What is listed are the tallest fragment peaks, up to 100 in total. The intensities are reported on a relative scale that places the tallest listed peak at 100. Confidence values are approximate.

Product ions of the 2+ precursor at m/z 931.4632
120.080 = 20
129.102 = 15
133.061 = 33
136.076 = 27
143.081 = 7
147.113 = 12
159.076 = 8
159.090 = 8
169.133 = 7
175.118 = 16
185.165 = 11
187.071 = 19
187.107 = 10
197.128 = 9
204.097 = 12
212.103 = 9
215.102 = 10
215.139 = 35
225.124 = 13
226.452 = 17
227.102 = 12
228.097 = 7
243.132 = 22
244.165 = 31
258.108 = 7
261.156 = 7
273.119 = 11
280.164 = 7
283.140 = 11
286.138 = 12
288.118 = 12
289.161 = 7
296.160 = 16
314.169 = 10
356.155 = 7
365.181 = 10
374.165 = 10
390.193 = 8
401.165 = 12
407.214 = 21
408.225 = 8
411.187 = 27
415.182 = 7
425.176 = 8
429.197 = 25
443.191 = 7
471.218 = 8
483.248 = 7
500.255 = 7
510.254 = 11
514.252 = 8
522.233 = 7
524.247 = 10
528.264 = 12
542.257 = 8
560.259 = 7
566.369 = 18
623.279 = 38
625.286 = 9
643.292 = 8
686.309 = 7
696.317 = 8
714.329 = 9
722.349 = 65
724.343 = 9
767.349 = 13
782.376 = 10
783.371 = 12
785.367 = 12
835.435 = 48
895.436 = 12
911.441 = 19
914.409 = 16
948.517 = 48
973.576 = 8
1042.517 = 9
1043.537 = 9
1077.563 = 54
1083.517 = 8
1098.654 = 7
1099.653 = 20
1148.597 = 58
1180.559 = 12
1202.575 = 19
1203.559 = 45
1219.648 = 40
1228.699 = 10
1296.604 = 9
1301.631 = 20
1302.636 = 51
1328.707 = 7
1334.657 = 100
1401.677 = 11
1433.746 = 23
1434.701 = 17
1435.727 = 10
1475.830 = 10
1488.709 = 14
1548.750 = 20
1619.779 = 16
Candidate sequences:
#1 ELADVDAAELIVTDTMR (very strong)
PTMs: none
Elemental formula: C78H132N20O30S
Theoretical neutral mass: 1860.9139 Da
Precursor mass error: -1.1 ppm
Explained intensity: 48%
Bond coverage: 13 of 16
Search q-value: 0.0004
Order not shown by the fragments: E1-L2, D14-M16
Peaks accounted for: y12 1334.657, y6 722.349, y10 1148.597, y9 1077.563, y8 948.517, y7 835.435, y5 623.279, a2 215.139, b4-H2O 411.187, b4 429.197, b2 243.132, y14 1548.750, int(AD) 187.071, y1 175.118, y15 1619.779, b3-H2O 296.160, b9 914.409, b8-H2O 767.349, b2-H2O 225.124, b8 785.367, b5 528.264, int(ADVD) 401.165, int(ADV) 286.138, b5-H2O 510.254, int(DV) 215.102, b3 314.169, int(DV-CO) 187.107, b7 714.329, b6-H2O 625.286, b7-H2O 696.317, b6 643.292, int(AD-CO) 159.076, int(DAA) 258.108, y4 522.233, int(AA) 143.081

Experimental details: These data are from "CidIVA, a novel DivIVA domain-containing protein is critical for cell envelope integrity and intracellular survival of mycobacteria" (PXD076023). Sample details: organism: Mycobacterium smegmatis; material: cell lysate immunoprecipitate; treatment: anti-FLAG pull-down; time: 12 h growth. Cleaved with trypsin. Note that the data were acquired on orbitrap with HCD fragmentation.